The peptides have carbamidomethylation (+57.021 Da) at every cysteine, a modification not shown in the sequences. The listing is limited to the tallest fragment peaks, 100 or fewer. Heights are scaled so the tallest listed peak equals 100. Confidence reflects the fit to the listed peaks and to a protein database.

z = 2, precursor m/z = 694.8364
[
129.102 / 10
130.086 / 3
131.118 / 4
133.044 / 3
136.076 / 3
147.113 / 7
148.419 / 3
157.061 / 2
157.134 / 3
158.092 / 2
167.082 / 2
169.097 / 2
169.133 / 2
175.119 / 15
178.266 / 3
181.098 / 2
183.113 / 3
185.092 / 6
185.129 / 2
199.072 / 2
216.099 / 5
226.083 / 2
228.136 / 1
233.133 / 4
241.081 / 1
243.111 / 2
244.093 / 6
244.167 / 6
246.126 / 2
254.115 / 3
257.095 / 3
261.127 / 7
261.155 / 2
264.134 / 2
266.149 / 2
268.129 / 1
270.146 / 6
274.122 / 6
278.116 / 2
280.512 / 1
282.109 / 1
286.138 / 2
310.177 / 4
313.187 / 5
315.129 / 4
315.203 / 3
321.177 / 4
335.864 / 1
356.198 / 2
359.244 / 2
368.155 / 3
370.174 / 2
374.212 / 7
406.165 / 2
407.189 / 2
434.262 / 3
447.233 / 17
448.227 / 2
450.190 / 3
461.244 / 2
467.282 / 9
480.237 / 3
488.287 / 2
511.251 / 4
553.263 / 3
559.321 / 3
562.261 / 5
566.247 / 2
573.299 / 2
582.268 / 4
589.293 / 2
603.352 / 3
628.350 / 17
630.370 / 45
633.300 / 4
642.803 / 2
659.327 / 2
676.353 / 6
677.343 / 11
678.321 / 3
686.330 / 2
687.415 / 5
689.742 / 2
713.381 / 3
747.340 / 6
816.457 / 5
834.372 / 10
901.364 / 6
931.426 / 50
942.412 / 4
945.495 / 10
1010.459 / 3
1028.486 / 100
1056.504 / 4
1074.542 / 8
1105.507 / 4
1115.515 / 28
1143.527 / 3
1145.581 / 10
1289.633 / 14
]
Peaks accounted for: 158.09 is y1-NH3 | 175.12 is y1 | 216.10 is a2 | 226.08 is b2-H2O | 244.09 is b2 | 315.13 is b3 | 359.24 is y3 | 488.29 is y4 | 559.32 is y5 | 573.30 is y10(2+) | 686.33 is precursor-NH3(2+) | 687.42 is y6 | 816.46 is y7 | 945.50 is y8 | 1074.54 is y9 | 1143.53 is b10 | 1145.58 is y10
Proposed sequence: NEAEEEKAEIAR
Match probability: 90%
PTMs: none
Calculated mass: 1387.6579 Da
Share of listed intensity explained: 14%
Backbone bonds with an ion: 10 of 11
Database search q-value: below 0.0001
Precursor neutral mass: 1387.658 Da
Residues the ladder does not order: N1-E2

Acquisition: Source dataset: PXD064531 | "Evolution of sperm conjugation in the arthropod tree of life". Recorded for this sample: organism: Cuerna striata; material: spermatostyles (pooled from several males); extract: SDS-PAGE gel slice, in-gel tryptic digest; fraction: gel slice 3. Proteins were cut into peptides with trypsin. Instrument: Orbitrap Fusion Lumos.